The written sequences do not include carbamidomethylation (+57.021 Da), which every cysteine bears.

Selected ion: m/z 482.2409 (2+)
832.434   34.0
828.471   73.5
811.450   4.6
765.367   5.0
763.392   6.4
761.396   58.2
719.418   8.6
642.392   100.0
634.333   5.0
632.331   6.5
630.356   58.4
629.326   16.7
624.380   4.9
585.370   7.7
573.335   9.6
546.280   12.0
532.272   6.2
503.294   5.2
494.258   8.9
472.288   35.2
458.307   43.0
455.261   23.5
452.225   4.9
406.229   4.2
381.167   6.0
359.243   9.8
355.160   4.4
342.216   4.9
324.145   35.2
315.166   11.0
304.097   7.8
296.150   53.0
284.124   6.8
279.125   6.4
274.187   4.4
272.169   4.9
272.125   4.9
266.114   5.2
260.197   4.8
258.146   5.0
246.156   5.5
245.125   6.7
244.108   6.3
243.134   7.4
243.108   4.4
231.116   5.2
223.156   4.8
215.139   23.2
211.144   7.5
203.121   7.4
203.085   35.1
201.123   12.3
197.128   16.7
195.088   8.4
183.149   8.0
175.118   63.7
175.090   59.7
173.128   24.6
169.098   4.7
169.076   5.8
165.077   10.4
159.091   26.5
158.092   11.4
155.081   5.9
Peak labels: y1+ at 175.118, y2+ at 246.156, y3+ at 359.243, y4+ at 458.307, y5+ at 573.335, y6+ at 630.356, y7+ at 761.396, y8+ at 832.434, b2+ at 203.085, y1-NH3+ at 158.092, y3-NH3+ at 342.216, a2+ at 175.090, int GDV at 272.125, int MGD at 304.097
Likeliest peptide: MAMGDVLAR (0.99)
Precursor error: -0.5 ppm
Matched intensity: 37%
Cleavages seen: 8 of 8
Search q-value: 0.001
Observed mass: 962.467 Da

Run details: Experimental condition: organism: Eulimnogammarus verrucosus; material: hemocytes. Proteolysis was carried out with trypsin. What were the spectra measured on? Q Exactive.